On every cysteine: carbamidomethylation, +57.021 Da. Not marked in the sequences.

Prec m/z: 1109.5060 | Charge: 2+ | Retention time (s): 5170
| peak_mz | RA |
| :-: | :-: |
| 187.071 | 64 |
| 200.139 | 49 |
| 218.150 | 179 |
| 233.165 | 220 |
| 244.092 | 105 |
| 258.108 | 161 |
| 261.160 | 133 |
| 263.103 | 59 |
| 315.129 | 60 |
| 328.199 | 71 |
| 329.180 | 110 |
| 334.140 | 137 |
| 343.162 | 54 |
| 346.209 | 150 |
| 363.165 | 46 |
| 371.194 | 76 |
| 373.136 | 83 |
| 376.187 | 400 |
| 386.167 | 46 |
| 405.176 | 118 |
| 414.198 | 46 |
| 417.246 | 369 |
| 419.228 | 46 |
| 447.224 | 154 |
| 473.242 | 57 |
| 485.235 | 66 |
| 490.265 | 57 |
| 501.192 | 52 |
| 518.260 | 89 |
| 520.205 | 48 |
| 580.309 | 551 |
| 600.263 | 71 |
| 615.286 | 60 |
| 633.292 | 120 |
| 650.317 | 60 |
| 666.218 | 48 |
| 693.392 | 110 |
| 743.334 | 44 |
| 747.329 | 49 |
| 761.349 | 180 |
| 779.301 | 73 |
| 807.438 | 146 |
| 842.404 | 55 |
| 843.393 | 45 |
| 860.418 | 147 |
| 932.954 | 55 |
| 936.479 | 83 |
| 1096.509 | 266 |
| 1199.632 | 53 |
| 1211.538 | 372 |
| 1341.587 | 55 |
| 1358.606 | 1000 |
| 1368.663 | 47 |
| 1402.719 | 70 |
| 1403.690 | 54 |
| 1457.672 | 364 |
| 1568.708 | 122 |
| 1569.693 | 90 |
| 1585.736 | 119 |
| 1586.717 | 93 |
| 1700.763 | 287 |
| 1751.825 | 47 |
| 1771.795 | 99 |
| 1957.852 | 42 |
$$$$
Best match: LFDAADQVFDCENIYAQAK (secure)
Molecular formula: C98H144N24O33S
Precursor error: -3.3 ppm
Matched intensity: 86%
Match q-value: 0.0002
Order taken from the database: L1-F2, A18-K19
Assigned peaks:
| m/z | ion |
|---|---|
| 187.071 | internal DA |
| 200.139 | y2-H2O |
| 218.150 | y2 |
| 233.165 | a2 |
| 244.092 | internal DQ |
| 258.108 | internal DAA |
| 261.160 | b2 |
| 263.103 | internal FD |
| 315.129 | internal ADQ |
| 328.199 | y3-H2O |
| 329.180 | y3-NH3 |
| 334.140 | internal FDA |
| 343.162 | internal DQV |
| 346.209 | y3 |
| 363.165 | internal YAQ |
| 373.136 | internal DAAD |
| 376.187 | b3 |
| 386.167 | internal AADQ |
| 405.176 | internal FDAA |
| 414.198 | internal ADQV |
| 417.246 | y4 |
| 419.228 | a4 |
| 447.224 | b4 |
| 490.265 | a5 |
| 518.260 | b5 |
| 580.309 | y5 |
| 633.292 | b6 |
| 693.392 | y6 |
| 743.334 | b7-H2O |
| 761.349 | b7 |
| 807.438 | y7 |
| 842.404 | b8-H2O |
| 843.393 | b8-NH3 |
| 860.418 | b8 |
| 936.479 | y8 |
| 1096.509 | y9 |
| 1211.538 | y10 |
| 1341.587 | y11-NH3 |
| 1358.606 | y11 |
| 1457.672 | y12 |
| 1568.708 | y13-NH3 |
| 1585.736 | y13 |
| 1700.763 | y14 |
| 1771.795 | y15 |
| 1957.852 | y17 |

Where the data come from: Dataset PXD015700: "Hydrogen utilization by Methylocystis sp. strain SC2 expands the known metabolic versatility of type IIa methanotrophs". Biological source: Methylocystis hydrogenophila. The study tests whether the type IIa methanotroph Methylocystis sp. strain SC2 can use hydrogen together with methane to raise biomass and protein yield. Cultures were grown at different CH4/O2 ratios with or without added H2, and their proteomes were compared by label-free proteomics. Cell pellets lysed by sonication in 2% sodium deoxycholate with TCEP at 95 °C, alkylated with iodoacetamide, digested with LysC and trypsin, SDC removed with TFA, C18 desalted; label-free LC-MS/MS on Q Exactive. Experimental condition: strain: SC2; material: cells. Proteins were cut into peptides with trypsin. Data were collected on Q Exactive.